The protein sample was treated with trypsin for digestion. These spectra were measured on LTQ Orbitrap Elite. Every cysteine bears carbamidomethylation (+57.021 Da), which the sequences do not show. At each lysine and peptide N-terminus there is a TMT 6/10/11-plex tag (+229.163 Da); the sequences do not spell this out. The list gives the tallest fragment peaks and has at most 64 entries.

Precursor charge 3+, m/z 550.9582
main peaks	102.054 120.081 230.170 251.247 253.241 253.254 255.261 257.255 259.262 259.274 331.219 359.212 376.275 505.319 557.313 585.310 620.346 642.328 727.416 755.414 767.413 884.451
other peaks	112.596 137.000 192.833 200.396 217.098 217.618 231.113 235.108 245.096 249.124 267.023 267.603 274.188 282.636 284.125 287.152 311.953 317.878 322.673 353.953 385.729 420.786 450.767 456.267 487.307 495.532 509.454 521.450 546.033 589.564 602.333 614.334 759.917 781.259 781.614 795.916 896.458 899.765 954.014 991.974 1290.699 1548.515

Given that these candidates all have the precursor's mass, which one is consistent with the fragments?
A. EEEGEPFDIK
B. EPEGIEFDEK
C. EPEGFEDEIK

B fits best.

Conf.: 99%
Peak identities:
102.054 → immonium E
120.081 → immonium F
230.170 → cleaved tag
284.125 → PEG internal
331.219 → a1
359.212 → b1
376.275 → y1
456.267 → b2
487.307 → y2-H2O
505.319 → y2
557.313 → a3
585.310 → b3
602.333 → y3-H2O
614.334 → a4
620.346 → y3
642.328 → b4
727.416 → a5
755.414 → b5
767.413 → y4
884.451 → b6
896.458 → y5